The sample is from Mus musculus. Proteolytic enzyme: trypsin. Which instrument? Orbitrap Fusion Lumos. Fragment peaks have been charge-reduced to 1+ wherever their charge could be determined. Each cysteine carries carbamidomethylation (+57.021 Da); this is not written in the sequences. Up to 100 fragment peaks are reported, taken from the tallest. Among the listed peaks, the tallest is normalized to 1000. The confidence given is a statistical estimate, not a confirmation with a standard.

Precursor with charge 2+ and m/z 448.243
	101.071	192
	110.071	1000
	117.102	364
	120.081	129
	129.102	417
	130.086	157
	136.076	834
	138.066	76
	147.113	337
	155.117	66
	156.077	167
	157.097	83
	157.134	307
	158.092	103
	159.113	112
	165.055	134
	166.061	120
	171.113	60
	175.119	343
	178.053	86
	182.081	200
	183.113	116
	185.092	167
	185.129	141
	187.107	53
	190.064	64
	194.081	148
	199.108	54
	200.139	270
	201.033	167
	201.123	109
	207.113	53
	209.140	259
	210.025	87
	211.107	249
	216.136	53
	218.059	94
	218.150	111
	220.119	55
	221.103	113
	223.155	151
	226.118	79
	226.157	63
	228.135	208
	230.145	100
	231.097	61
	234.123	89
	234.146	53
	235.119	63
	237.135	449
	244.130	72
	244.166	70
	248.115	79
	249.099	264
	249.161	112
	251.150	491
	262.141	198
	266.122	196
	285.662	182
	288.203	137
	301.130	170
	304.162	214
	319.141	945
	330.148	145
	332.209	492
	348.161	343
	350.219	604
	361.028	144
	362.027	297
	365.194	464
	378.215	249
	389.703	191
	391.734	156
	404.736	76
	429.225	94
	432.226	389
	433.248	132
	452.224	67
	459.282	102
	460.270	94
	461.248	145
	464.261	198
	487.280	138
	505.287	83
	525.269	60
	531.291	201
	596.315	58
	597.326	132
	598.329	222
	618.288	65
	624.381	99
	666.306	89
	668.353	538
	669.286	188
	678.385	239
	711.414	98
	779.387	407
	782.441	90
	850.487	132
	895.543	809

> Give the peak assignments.
* 182.081 = y1 +Y
* 319.141 = y2 +H
* 432.226 = y3 +I
* 531.291 = y4 +V
* 668.353 = y5 +H
* 228.135 = b2 +VQ
* 365.194 = b3 +H
* 464.261 = b4 +V
* 301.130 = y2-H2O
* 779.387 = y6-NH3
* 211.107 = b2-NH3
* 200.139 = a2
* 350.219 = int HVI
* 487.280 = int HVIH
* 101.071 = Imm-Q
* 110.071 = Imm-H
* 136.076 = Imm-Y

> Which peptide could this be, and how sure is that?
VQHVIHY - 0.95